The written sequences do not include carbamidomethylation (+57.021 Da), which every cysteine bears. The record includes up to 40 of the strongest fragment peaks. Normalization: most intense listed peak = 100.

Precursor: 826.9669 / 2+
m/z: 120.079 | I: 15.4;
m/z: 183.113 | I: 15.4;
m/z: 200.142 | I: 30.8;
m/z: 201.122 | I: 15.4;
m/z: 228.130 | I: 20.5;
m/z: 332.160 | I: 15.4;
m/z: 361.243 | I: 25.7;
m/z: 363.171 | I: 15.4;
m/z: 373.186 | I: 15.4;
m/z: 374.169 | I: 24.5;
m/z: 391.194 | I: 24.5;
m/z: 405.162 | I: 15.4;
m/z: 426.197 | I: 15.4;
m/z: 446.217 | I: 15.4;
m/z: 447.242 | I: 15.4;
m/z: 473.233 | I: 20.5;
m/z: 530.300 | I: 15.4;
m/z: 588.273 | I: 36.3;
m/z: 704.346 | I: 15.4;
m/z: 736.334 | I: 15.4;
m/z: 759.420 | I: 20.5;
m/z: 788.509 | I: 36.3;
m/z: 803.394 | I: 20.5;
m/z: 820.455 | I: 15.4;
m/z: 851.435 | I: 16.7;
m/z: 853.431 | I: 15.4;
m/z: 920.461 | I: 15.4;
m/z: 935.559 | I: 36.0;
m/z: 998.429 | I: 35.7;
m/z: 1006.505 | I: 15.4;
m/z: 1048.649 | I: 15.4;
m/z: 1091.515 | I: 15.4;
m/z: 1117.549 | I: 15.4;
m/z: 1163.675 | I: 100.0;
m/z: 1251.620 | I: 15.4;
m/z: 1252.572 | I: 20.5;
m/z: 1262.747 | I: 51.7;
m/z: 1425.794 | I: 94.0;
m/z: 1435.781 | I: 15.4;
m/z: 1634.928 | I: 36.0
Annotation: 361.243 is y3, 935.559 is y8, 1048.649 is y9, 1163.675 is y10, 1262.747 is y11, 1425.794 is y12, 228.130 is b2, 391.194 is b3, 373.186 is b3-H2O, 374.169 is b3-NH3, 473.233 is b4-NH3, 588.273 is b5-NH3, 200.142 is a2, 183.113 is internal VT-H2O, 201.122 is internal VT, 120.079 is F immonium
First choice: QVYVDIFNTLVTLK
P(correct): 0.90
Theoretical neutral mass: 1651.9185 Da | Mass error: +0.4 ppm | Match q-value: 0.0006 | Observed mass: 1651.919 Da | Residues the ladder does not order: Q1-V2, F7-V11, T12-K14

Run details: The sample analysed here came from Sus scrofa domesticus. Sample details: material: spermatozoa. Protein cleavage by trypsin. Data were collected on TripleTOF 5600.